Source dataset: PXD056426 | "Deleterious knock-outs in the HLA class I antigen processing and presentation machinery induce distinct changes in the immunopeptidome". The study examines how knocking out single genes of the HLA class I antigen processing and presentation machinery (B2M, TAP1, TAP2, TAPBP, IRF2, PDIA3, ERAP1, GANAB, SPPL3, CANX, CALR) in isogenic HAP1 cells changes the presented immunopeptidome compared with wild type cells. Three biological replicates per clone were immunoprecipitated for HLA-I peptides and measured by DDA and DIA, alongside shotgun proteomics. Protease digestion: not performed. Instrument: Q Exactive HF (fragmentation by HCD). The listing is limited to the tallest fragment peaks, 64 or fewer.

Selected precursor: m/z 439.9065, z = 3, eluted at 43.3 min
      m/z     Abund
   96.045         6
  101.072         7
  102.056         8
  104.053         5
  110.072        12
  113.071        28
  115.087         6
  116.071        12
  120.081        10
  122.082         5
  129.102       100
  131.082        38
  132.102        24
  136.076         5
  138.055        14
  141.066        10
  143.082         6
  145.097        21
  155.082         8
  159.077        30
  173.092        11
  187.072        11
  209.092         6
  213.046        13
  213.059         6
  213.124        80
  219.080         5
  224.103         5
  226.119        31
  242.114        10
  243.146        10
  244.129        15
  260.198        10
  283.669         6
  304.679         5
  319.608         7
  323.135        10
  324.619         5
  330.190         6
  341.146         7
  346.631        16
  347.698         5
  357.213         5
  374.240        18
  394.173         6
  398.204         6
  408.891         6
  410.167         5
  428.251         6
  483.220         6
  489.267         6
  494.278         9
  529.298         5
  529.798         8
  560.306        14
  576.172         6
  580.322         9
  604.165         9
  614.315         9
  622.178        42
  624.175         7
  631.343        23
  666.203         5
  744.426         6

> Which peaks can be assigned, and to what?
132.102 -> y1 +L | 260.198 -> y2 +K | 374.240 -> y3 +N | 489.267 -> y4 +D | 560.306 -> y5 +A | 631.343 -> y6 +A | 744.426 -> y7 +I | 494.278 -> y9(2+) +DK | 529.798 -> y10(2+) +A | 580.322 -> y11(2+) +T | 159.077 -> b2 +GT | 357.213 -> y3-17 | 614.315 -> y6-17 | 428.251 -> y8-17(2+) | 141.066 -> b2-18 | 242.114 -> b3-18 | 131.082 -> a2

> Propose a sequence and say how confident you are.
GTTADKIAADNKL 99%

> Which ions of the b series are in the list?
b2.

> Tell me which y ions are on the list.
y1, y2, y3, y4, y5, y6, y7, y9, y10 and y11.

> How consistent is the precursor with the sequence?
The calculated m/z comes out at 439.9051, for an error of +3.1 ppm.